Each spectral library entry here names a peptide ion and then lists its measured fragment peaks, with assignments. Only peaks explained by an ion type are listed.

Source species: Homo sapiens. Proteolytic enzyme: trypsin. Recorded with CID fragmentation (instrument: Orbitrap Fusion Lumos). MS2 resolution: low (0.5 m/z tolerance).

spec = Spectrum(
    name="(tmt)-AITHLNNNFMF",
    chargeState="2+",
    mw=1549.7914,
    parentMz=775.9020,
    data={414.14: (2, "b2"), 497.22: (3, "b3-H2O"), 515.13: (3, "b3"), 540.22: (3, "y4-H2O"), 554.24: (23, "b8++"), 619.29: (14, "b9-NH3++ or b9-H2O++"), 627.85: (100, "b9++"), 652.29: (6, "b4"), 684.75: (9, "b10-NH3++ or b10-H2O++"), 693.41: (59, "b10++"), 765.33: (10, "b5"), 767.21: (35, "prec-H2O++"), 879.51: (4, "b6"), 899.29: (2, "y7"), 993.37: (2, "b7"), 1036.37: (2, "y8"), 1107.46: (2, "b8"), 1137.38: (2, "y9")}
)
Chance of being right: 99%